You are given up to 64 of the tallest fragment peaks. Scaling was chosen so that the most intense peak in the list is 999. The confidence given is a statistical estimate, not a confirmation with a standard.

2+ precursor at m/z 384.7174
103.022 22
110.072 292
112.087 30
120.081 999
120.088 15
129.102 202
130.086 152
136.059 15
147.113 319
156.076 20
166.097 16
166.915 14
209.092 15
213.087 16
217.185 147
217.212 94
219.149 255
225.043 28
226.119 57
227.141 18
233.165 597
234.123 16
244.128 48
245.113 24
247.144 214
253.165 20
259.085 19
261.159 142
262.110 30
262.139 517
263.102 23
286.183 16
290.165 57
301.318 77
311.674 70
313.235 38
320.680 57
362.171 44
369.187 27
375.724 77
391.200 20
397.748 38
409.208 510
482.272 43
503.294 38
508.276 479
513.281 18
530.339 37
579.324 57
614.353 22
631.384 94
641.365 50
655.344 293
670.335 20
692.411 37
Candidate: DVPPVNK
Confidence in the match: moderate, 75%
Alternatives: something else (very low, 25%)
Marked peaks:
- 147.113: y_1
- 261.159: y_2
- 409.208: b_4
- 508.276: b_5
- 129.102: y_1-H2O
- 130.086: y_1-NH3
- 244.128: y_2-NH3
- 391.200: b_4-H2O

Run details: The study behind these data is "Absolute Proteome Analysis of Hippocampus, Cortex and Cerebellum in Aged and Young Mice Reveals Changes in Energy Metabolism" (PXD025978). The specimen is from Mus musculus. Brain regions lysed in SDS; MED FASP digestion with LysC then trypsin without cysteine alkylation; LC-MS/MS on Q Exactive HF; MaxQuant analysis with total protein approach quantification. Proteins were digested with trypsin. Instrument = Q Exactive HF; fragmentation = HCD.